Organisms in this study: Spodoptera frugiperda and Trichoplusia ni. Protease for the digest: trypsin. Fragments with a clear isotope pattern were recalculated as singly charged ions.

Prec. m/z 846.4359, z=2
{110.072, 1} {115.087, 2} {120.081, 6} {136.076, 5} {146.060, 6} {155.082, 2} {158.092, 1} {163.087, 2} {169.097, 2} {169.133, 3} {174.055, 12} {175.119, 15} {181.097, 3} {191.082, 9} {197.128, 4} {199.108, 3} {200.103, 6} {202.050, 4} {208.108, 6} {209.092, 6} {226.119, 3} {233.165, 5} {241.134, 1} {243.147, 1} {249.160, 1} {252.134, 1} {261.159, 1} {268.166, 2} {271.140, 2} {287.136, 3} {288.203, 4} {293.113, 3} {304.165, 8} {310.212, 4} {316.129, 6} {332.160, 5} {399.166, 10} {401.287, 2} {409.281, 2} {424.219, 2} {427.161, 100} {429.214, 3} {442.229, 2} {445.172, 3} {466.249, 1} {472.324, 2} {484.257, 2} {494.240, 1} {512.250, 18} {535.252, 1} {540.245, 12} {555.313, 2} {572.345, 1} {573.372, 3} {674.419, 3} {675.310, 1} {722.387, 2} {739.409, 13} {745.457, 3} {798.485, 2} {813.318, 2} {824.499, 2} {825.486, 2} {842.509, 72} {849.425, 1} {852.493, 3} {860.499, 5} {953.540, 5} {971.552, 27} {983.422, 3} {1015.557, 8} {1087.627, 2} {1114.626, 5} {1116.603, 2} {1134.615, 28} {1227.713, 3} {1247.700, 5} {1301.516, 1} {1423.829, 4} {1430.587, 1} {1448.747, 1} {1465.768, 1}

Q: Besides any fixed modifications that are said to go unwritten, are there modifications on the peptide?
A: Yes. Modification entry: dioxidation on W3.

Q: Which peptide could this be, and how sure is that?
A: EPW[Dioxidation]LYEPATTALLR (good)

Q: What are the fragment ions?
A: {"136.076": "imm Y", "158.092": "y1-NH3", "169.097": "internal-PA", "175.119": "y1", "199.108": "a2", "209.092": "b2-H2O", "288.203": "y2", "293.113": "internal-YE", "304.165": "internal-W[Dioxidation]L-CO", "316.129": "internal-PW[Dioxidation]", "332.160": "internal-W[Dioxidation]L", "401.287": "y3", "427.161": "b3-H2O", "429.214": "internal-PW[Dioxidation]L", "442.229": "internal-PATTA", "445.172": "b3", "472.324": "y4", "540.245": "b4-H2O", "555.313": "internal-PATTAL", "573.372": "y5", "674.419": "y6", "745.457": "y7", "824.499": "y8-H2O", "825.486": "y8-NH3", "842.509": "y8", "953.540": "y9-H2O", "971.552": "y9", "1116.603": "y10-H2O", "1134.615": "y10", "1247.700": "y11", "1448.747": "y12-NH3", "1465.768": "y12"}

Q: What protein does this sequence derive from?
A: Glucosidase II subunit alpha (L8B8V1, Spodoptera frugiperda), residues 666 to 679 (not unique: other genes encoding it, 2).

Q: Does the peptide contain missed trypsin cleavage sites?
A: None were missed.

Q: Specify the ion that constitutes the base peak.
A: What appears at m/z 427.161 is b3-H2O, namely the first 3 residues (EPW), charge 1+ after loss of water.

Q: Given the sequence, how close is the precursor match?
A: Theory gives m/z 846.4356; the error is then +0.4 ppm.